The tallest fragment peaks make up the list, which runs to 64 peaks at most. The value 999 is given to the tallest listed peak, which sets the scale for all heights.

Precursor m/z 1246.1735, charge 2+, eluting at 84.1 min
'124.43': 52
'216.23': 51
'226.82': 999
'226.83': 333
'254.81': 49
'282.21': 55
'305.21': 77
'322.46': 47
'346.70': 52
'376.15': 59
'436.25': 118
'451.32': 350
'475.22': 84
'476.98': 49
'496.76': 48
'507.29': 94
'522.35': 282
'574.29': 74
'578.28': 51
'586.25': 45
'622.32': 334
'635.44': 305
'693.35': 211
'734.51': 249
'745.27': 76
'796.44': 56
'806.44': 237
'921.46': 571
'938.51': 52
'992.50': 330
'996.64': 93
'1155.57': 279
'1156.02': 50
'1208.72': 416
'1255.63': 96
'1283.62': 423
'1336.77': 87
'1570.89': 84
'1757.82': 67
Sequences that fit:
* [+304.2071]-MADAIDAYQPDYVVLAK[+304.2071] (99%)
Modified residues: a TMTpro tag on the N-terminus and a TMTpro tag on K17
Molecular formula: C101[13C]14H181N21[15N]4O33S
Theoretical neutral mass: 2490.3325 Da
Explained intensity: 70%
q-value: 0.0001
Interpreted peaks: {"b6": 921.46, "b9": 1283.62, "y8": 1208.72, "y1": 451.32, "b3": 622.32, "b7": 992.50, "y3": 635.44, "y2": 522.35, "b8": 1155.57, "y4": 734.51, "b5": 806.44, "b4": 693.35, "b1": 436.25, "a9": 1255.63, "b2": 507.29, "y6": 996.64, "y9": 1336.77, "internal PDYV": 475.22, "y11": 1570.89, "intact tag": 305.21, "internal PDYVV": 574.29, "b13": 1757.82, "internal PDY": 376.15}

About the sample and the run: The proteins underwent trypsin digestion. Acquisition instrument: Orbitrap Fusion Lumos.